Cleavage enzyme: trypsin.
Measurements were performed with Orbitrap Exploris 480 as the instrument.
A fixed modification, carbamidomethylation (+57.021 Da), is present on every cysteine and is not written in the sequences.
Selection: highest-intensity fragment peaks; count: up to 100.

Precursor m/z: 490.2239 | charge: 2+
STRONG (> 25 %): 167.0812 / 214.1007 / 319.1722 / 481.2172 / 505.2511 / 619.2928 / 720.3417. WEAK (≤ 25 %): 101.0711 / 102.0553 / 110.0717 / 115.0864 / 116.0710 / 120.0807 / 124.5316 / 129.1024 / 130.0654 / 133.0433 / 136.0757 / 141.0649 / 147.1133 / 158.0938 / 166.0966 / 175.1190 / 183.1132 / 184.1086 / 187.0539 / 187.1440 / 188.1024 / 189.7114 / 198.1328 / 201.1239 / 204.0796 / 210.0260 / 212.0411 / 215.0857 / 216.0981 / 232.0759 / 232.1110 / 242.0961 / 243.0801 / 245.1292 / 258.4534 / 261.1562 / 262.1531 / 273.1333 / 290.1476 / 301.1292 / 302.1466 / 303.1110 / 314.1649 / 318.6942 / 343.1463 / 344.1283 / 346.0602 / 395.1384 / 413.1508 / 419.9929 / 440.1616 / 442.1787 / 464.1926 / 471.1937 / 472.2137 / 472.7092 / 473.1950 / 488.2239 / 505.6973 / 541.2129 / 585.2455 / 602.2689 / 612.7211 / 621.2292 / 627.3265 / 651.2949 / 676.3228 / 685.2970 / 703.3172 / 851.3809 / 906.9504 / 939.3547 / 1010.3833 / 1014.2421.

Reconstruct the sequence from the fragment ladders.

Precursor at m/z 490.2239 and 2+, hence neutral mass 978.433 Da.

From a start of water plus a proton (19.018), the y ions read from the C-terminal end:
y1 175.1190: +156.1012 = R
y2 262.1531: +87.0341 = S
y3 319.1722: +57.0191 = G
y4 505.2511: +186.0789 = W
y5 619.2928: +114.0417 = N
y6 720.3417: +101.0489 = T
y7 851.3809: +131.0392 = M
Remainder from the last y ion to MH+: 128.06 = Q

QMTNWGSR matches; calculated mass 978.434 Da.

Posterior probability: 99%
Assigned peaks: 101.07 -> a1; 158.09 -> y1-NH3; 175.12 -> y1; 188.10 -> int. TN-CO; 216.10 -> int. TN; 232.11 -> a2; 242.10 -> b2-H2O; 243.08 -> b2-NH3; 262.15 -> y2; 273.13 -> int. NW-CO; 301.13 -> int. NW; 302.15 -> y3-NH3; 319.17 -> y3; 343.15 -> b3-H2O; 344.13 -> b3-NH3; 481.22 -> precursor-H2O(2+); 488.22 -> y4-NH3; 505.25 -> y4; 602.27 -> y5-NH3; 619.29 -> y5; 703.32 -> y6-NH3; 720.34 -> y6; 851.38 -> y7